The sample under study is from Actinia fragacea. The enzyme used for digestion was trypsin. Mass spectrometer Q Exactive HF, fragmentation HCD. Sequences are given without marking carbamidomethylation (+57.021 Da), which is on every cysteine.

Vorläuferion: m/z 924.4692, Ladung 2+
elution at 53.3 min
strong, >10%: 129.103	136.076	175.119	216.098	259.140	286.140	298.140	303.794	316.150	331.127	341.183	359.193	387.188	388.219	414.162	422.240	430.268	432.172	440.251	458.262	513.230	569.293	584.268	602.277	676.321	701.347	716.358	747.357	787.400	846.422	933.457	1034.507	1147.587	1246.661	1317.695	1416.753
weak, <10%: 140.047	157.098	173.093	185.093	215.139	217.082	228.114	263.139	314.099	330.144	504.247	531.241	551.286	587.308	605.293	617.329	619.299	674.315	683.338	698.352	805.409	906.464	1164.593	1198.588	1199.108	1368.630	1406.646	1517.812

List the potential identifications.
SQDTVAVITSVAGNCVAR
Probability correct: 99%

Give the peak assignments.
175.119 → y1
619.299 → y5
676.321 → y6
747.357 → y7
846.422 → y8
933.457 → y9
1034.507 → y10
1147.587 → y11
1246.661 → y12
1317.695 → y13
1416.753 → y14
1517.812 → y15
216.098 → b2
331.127 → b3
432.172 → b4
531.241 → b5
602.277 → b6
701.347 → b7
314.099 → b3-NH3
414.162 → b4-H2O
513.230 → b5-H2O
584.268 → b6-H2O
683.338 → b7-H2O
215.139 → int IT
217.082 → int DT
298.140 → int DTV-H2O
316.150 → int DTV
359.193 → int TSVA
387.188 → int DTVA

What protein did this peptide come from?
Glutamyl aminopeptidase-like (LOC116299876, A0A6P8IDN8, Actinia tenebrosa), residues 896 to 913.

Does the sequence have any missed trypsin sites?
Zero missed sites.

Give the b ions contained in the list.
b2, b3, b4, b5, b6 and b7.